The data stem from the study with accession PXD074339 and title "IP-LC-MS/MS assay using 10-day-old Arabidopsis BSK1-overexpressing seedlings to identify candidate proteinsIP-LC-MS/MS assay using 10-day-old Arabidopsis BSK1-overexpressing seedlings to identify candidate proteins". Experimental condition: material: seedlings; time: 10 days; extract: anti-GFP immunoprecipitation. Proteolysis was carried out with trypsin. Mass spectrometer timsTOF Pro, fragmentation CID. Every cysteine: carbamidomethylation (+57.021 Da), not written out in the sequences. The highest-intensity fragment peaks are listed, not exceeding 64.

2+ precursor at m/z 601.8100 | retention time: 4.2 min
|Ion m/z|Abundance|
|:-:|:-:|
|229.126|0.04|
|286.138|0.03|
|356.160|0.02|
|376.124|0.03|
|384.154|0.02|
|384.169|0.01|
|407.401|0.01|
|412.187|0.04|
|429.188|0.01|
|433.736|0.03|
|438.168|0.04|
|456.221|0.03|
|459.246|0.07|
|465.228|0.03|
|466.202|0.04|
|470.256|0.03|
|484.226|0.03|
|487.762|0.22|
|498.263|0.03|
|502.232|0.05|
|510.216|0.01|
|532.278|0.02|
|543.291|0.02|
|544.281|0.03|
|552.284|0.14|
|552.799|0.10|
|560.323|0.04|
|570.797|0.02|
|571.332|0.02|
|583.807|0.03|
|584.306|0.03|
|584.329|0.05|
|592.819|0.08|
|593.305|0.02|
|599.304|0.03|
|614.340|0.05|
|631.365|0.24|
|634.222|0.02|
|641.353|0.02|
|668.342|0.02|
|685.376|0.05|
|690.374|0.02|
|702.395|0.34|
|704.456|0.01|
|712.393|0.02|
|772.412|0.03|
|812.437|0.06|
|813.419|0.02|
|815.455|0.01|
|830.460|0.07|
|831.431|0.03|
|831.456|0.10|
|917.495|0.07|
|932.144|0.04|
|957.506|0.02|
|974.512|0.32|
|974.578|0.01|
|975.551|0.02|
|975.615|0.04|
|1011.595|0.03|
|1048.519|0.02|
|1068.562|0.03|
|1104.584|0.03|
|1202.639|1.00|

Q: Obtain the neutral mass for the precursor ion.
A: Neutral mass: 1201.605 Da; formula: (m/z − 1.00728) × 2.

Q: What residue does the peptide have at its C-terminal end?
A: R, arginine.

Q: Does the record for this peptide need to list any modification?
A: No.

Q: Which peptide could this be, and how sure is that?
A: VEGSQAAKQER
Match confidence: almost certain

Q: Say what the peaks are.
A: 229.126 b2 | 459.246 y8++ | 487.762 y9++ | 543.291 y4-NH3 | 552.284 y10++ | 560.323 y4 | 592.819 parent-H2O++ | 593.305 parent-NH3++ | 614.340 y5-NH3 | 631.365 y5 | 685.376 y6-NH3 | 702.395 y6 | 812.437 y7-H2O | 813.419 y7-NH3 | 830.460 y7 | 917.495 y8 | 974.512 y9